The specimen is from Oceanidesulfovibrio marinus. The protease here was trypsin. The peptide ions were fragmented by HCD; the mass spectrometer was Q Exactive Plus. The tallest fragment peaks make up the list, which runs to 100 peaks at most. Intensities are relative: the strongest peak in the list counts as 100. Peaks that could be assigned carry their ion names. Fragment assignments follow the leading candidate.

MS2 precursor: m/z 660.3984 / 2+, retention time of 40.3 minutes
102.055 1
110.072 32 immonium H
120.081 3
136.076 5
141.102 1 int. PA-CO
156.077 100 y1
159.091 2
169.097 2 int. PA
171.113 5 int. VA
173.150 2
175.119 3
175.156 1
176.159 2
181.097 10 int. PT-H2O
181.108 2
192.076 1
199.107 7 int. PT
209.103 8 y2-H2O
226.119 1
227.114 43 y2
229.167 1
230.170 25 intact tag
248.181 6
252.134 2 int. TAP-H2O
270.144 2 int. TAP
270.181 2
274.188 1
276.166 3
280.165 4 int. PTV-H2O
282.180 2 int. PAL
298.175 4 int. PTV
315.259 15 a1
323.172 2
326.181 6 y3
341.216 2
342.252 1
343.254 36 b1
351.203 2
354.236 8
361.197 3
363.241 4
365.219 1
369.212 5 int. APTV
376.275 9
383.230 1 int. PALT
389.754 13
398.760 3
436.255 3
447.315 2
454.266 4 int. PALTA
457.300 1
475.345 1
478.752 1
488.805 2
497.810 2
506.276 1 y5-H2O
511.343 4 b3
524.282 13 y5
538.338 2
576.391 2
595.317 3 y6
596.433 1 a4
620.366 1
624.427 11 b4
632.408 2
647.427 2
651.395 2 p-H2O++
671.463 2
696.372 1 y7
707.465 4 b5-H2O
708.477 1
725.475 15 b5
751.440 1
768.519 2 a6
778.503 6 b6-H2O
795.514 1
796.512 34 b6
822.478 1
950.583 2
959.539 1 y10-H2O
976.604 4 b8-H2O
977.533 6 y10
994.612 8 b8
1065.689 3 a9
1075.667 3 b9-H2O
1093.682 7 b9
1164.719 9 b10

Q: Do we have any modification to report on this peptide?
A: Yes, namely a TMT 6/10/11-plex tag on the N-terminus.

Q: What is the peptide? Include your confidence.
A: (tmt)-LPALTAPTVAH 99%

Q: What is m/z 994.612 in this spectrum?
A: m/z 994.612 is identified as b8, representing the first 8 residues (LPALTAPT), charge 1+.

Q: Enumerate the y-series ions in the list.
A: y1, y2, y3, y5, y6, y7 and y10.

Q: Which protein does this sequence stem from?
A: ATP phosphoribosyltransferase (hisG, A0A6P1ZJL5), residues 241 to 251.

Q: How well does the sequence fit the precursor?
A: We calculate m/z 660.3979, so the error is +0.8 ppm.